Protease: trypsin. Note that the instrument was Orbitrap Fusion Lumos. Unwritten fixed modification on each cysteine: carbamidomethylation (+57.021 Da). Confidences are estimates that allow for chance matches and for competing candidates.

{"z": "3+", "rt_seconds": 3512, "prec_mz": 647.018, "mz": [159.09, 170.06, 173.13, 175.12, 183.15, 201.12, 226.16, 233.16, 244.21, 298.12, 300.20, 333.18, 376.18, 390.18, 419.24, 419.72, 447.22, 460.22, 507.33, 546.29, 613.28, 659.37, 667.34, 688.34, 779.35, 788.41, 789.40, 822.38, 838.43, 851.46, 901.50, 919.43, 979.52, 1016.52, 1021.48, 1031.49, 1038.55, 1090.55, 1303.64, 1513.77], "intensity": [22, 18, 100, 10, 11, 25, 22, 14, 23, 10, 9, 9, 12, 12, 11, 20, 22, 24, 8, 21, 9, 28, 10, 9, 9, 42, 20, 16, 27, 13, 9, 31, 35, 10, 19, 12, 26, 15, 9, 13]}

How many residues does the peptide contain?
18 amino acid residues.

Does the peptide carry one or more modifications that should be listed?
No, there is none to report.

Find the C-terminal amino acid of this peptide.
Lysine, symbol K.

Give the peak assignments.
y3 +GEK 333.18, y4 +N 447.22, y5 +V 546.29, y6 +L 659.37, y7 +E 788.41, y8 +I 901.50, y9 +D 1016.52, y12 +ASE 1303.64, y14 +PI 1513.77, b2 +SI 201.12, b10 1038.55, a2 173.13, internal-PK 226.16, internal-PKPIA 507.33, internal-PIASED 613.28

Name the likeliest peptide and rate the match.
SIPKPIASEDIELVNGEK
Reliability: 0.99